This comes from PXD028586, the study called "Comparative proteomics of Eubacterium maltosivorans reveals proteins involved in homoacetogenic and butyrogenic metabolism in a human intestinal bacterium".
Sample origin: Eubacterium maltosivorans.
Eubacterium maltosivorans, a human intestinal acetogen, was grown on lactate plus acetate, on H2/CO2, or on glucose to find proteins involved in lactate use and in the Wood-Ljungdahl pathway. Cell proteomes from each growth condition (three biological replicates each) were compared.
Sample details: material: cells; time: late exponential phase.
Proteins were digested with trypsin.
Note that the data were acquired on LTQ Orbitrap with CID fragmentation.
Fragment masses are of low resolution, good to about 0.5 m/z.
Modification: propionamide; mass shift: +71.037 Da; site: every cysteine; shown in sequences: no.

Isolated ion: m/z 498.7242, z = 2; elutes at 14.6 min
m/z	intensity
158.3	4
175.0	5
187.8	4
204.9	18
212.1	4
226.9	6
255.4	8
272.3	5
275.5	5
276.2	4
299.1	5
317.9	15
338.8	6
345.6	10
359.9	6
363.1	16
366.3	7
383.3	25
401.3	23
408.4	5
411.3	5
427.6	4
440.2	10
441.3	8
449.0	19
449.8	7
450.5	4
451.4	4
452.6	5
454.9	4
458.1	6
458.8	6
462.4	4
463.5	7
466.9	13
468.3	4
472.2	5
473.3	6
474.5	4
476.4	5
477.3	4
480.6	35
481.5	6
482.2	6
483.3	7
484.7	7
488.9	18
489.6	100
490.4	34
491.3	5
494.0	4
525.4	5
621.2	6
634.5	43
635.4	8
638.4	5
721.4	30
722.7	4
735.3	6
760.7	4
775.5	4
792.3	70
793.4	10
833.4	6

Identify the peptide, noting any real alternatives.
1. GM[+15.9949]ASPENFK [high]

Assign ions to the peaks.
634.5 -> y5, 317.9 -> y5++, 721.4 -> y6, 792.3 -> y7, 204.9 -> b2, 363.1 -> b4, 833.4 -> b8-NH3, 489.6 -> p-H2O++, 635.4 -> y5 M+1, 793.4 -> y7 M+1

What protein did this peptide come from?
Electron transfer flavoprotein subunit alpha/FixB family protein (CPZ25_015220, A0A4P9CCM2), residues 223 to 231.

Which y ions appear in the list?
y5, y6 and y7.

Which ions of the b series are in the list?
b2 and b4.

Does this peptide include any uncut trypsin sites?
Missed sites: 0.